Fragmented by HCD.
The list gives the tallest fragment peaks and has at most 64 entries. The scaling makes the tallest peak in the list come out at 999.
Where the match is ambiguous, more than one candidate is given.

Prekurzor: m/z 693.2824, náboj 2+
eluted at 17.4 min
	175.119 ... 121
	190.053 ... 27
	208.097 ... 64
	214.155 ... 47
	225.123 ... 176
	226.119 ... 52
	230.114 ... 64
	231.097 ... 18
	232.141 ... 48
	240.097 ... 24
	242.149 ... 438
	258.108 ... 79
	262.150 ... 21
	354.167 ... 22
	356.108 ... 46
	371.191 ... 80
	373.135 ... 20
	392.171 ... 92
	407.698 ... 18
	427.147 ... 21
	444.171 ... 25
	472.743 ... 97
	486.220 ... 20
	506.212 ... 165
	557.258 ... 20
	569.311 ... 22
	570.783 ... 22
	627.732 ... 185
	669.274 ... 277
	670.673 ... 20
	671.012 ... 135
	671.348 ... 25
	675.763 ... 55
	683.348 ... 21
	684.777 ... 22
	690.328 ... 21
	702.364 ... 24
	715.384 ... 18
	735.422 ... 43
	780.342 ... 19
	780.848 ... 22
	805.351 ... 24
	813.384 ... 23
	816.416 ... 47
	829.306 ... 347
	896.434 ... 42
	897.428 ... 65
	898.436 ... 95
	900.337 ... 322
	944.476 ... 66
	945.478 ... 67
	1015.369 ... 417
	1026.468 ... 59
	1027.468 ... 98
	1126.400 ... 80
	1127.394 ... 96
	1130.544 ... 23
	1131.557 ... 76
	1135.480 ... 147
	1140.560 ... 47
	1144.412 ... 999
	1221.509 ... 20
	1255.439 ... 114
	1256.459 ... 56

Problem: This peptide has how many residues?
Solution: 11 amino acid residues.

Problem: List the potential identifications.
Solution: LQEDAC[+57.0215]YNC[+57.0215]GR 0.99

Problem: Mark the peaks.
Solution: [(175.119, "y1"), (214.155, "a2"), (225.123, "b2-17"), (230.114, "int QE-28"), (232.141, "y2"), (240.097, "int QE-18"), (242.149, "b2"), (258.108, "int QE"), (354.167, "b3-17"), (371.191, "b3"), (373.135, "int QED"), (392.171, "y3"), (444.171, "int QEDA"), (486.220, "b4"), (506.212, "y4"), (557.258, "b5"), (627.732, "y10-18^2"), (669.274, "y5"), (829.306, "y6"), (900.337, "y7"), (1015.369, "y8"), (1126.400, "y9-18"), (1127.394, "y9-17"), (1144.412, "y9"), (1255.439, "y10-17")]